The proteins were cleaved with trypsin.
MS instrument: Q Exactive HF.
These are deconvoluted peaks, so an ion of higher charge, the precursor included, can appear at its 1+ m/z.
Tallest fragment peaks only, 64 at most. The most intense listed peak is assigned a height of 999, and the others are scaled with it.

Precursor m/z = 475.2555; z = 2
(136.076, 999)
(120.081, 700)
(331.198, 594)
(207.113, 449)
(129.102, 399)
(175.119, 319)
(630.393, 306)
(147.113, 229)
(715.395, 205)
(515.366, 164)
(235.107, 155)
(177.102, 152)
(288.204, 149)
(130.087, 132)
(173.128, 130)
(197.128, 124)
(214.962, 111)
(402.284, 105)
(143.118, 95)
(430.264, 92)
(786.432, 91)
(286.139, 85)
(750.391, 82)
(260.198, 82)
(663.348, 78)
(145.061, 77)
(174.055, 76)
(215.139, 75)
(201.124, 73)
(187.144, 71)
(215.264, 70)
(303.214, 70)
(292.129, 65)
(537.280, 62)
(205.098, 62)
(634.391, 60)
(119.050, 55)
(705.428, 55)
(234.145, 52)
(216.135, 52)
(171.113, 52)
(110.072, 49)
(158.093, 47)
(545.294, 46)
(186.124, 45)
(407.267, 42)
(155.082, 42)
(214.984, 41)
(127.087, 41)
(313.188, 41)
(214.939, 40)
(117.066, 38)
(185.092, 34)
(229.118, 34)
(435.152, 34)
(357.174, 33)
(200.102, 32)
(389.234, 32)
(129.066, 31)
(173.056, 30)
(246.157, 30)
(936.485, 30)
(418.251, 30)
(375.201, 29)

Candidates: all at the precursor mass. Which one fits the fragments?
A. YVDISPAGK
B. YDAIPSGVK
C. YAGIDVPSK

C, i.e. YAGIDVPSK. Matching the b and y ions to the spectrum gives 2 for A, 2 for B and 9 for C.

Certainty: 90%
What each peak is: 129.066 [int. AG], 129.102 [y1-H2O], 130.087 [y1-NH3], 136.076 [imm Y], 143.118 [int. GI-CO], 147.113 [y1], 171.113 [int. GI], 185.092 [int. PS], 197.128 [int. VP], 201.124 [int. ID-CO], 207.113 [a2], 216.135 [y2-H2O], 229.118 [int. ID], 234.145 [y2], 235.107 [b2], 286.139 [int. GID], 292.129 [b3], 313.188 [y3-H2O], 331.198 [y3], 357.174 [int. AGID], 430.264 [y4], 545.294 [y5], 715.395 [y7], 786.432 [y8]